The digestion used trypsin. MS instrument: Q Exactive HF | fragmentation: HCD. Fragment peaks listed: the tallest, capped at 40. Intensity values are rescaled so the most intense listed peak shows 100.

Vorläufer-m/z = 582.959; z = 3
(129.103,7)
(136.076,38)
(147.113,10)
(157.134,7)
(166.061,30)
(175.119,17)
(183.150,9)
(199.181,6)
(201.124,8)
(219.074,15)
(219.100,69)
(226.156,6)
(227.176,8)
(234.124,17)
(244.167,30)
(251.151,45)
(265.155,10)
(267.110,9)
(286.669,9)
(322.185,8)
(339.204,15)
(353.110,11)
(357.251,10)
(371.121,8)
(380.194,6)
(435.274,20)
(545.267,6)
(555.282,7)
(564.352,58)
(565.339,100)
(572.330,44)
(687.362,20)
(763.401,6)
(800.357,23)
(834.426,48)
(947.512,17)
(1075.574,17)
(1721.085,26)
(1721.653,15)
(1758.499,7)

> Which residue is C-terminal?
That is arginine (R).

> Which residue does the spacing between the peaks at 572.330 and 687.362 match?
Spacing 115.032 -> aspartate (D), residue mass 115.027.

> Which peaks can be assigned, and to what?
175.119 = y1 +R, 322.185 = y2 +F, 435.274 = y3 +L, 572.330 = y4 +H, 286.669 = y4(2+), 687.362 = y5 +D, 834.426 = y6 +F, 947.512 = y7 +I, 1075.574 = y9 +GA, 545.267 = y13(3+), 251.151 = b2 +IH, 380.194 = b3 +E, 800.357 = b7, 136.076 = imm. Y

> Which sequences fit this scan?
  IHEEYGAIFDHLFR 0.99